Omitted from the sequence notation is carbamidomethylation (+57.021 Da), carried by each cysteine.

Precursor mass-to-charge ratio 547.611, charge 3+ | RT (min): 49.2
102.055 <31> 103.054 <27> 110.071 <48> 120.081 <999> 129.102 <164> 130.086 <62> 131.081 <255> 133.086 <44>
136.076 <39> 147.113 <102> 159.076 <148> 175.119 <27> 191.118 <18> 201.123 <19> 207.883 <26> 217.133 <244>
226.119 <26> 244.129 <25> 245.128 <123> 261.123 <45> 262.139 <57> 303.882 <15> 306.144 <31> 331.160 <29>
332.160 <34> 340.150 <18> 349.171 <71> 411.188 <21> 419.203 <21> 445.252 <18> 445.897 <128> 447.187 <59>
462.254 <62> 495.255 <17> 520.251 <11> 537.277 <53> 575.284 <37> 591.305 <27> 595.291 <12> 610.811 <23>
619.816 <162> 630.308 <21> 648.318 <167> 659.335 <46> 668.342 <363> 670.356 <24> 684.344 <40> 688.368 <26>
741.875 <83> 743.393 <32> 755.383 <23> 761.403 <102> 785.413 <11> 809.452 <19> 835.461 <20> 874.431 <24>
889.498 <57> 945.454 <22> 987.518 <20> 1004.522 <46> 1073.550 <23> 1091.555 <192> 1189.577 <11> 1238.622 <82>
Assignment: SAFPFSDKLGELSDK (confidence 99%)
Mods: none
Calculated monoisotopic mass: 1639.8094 Da
Share of listed intensity explained: 86%
Bonds covered: 12 of 14
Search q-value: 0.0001
Precursor neutral mass: 1639.811 Da
Residues whose order the peaks leave open: S1-A2, G10-E11
Peaks accounted for: E immonium 102.055, F immonium 120.081, y1-H2O 129.102, y1-NH3 130.086, a2 131.081, y1 147.113, b2 159.076, int(LS) 201.123, int(FP-CO) 217.133, y2-H2O 244.129, int(FP) 245.128, y2 262.139, b3 306.144, y3-H2O 331.160, int(PFS) 332.160, y3 349.171, y8(2+) 445.252, y12(3+) 445.897, int(PFSD) 447.187, y4 462.254, y10-H2O(2+) 537.277, int(PFSDK) 575.284, y11-H2O(2+) 610.811, y11(2+) 619.816, y6-H2O 630.308, y6 648.318, y12-H2O(2+) 659.335, y12(2+) 668.342, int(PFSDKL) 688.368, y13(2+) 741.875, y7-H2O 743.393, y7 761.403, y8 889.498, y9 1004.522, y10-H2O 1073.550, y10 1091.555, y11 1238.622

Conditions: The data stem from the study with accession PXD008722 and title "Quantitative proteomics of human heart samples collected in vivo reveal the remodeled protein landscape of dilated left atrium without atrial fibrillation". The sample was sourced from Homo sapiens. Digestion of the proteins employed trypsin. MS/MS on Q Exactive, fragmentation by HCD.